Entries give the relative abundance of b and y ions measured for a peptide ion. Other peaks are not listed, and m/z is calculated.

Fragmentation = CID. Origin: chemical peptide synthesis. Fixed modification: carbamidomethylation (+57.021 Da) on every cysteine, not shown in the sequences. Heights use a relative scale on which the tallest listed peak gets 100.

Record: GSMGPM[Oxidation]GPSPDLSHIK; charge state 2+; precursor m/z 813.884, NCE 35
pico m/z 260.197, int. 3 = y2 | pico m/z 276.101, int. 1 = b3 | pico m/z 333.123, int. 1 = b4 | pico m/z 397.256, int. 7 = y3 | pico m/z 430.175, int. 1 = b5 | pico m/z 484.288, int. 17 = y4 | pico m/z 497.272, int. 1 = y9++ | pico m/z 525.783, int. 3 = y10++ |
pico m/z 577.211, int. 9 = b6 | pico m/z 597.372, int. 43 = y5 | pico m/z 599.300, int. 7 = y11++ | pico m/z 634.232, int. 7 = b7 | pico m/z 647.827, int. 64 = y12++ | pico m/z 676.337, int. 100 = y13++ | pico m/z 684.290, int. 7 = b14++ | pico m/z 712.399, int. 4 = y6 |
pico m/z 731.285, int. 1 = b8 | pico m/z 740.832, int. 17 = b15++ | pico m/z 741.858, int. 73 = y14++ | pico m/z 785.374, int. 7 = y15++ | pico m/z 809.452, int. 1 = y7 | pico m/z 818.317, int. 1 = b9 | pico m/z 896.484, int. 4 = y8 | pico m/z 915.370, int. 1 = b10 |
pico m/z 993.536, int. 69 = y9 | pico m/z 1030.397, int. 18 = b11 | pico m/z 1050.558, int. 74 = y10 | pico m/z 1143.481, int. 9 = b12 | pico m/z 1197.593, int. 6 = y11 | pico m/z 1230.513, int. 8 = b13 | pico m/z 1294.646, int. 10 = y12 | pico m/z 1351.667, int. 6 = y13 |
pico m/z 1367.572, int. 9 = b14 | pico m/z 1480.656, int. 7 = b15 | pico m/z 1482.708, int. 1 = y14

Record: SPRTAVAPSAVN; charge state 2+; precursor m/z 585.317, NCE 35
pico m/z 185.092, int. 1 = b2 | pico m/z 232.129, int. 4 = y2 | pico m/z 303.166, int. 1 = y3 | pico m/z 341.193, int. 1 = b3 | pico m/z 342.195, int. 1 = b7++ | pico m/z 390.198, int. 1 = y4 | pico m/z 390.722, int. 1 = b8++ | pico m/z 434.238, int. 2 = b9++ |
pico m/z 442.241, int. 1 = b4 | pico m/z 487.251, int. 36 = y5 | pico m/z 493.275, int. 1 = y10++ | pico m/z 513.278, int. 2 = b5 | pico m/z 519.291, int. 100 = b11++ | pico m/z 558.288, int. 25 = y6 | pico m/z 612.346, int. 26 = b6 | pico m/z 657.357, int. 1 = y7 |
pico m/z 683.383, int. 46 = b7 | pico m/z 728.394, int. 1 = y8 | pico m/z 780.436, int. 1 = b8 | pico m/z 829.441, int. 1 = y9 | pico m/z 867.468, int. 3 = b9 | pico m/z 938.505, int. 18 = b10 | pico m/z 985.543, int. 1 = y10 | pico m/z 1037.574, int. 8 = b11 |
pico m/z 1082.595, int. 1 = y11

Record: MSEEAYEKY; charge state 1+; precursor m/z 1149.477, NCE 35
pico m/z 348.122, int. 2 = b3 | pico m/z 439.219, int. 16 = y3 | pico m/z 477.165, int. 14 = b4 | pico m/z 548.202, int. 27 = b5 | pico m/z 602.282, int. 48 = y4 | pico m/z 673.319, int. 62 = y5 | pico m/z 711.265, int. 47 = b6 | pico m/z 802.362, int. 42 = y6 |
pico m/z 840.308, int. 100 = b7 | pico m/z 931.404, int. 23 = y7 | pico m/z 968.403, int. 34 = b8 | pico m/z 1018.436, int. 8 = y8

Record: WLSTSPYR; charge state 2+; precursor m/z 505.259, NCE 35
pico m/z 175.119, int. 1 = y1 | pico m/z 261.637, int. 1 = y4++ | pico m/z 300.171, int. 31 = b2 | pico m/z 338.182, int. 1 = y2 | pico m/z 355.677, int. 1 = y6++ | pico m/z 387.203, int. 7 = b3 | pico m/z 412.219, int. 1 = y7++ | pico m/z 435.235, int. 10 = y3 |
pico m/z 488.250, int. 5 = b4 | pico m/z 522.267, int. 5 = y4 | pico m/z 575.282, int. 2 = b5 | pico m/z 623.315, int. 10 = y5 | pico m/z 672.335, int. 1 = b6 | pico m/z 710.347, int. 100 = y6 | pico m/z 823.431, int. 3 = y7 | pico m/z 835.398, int. 1 = b7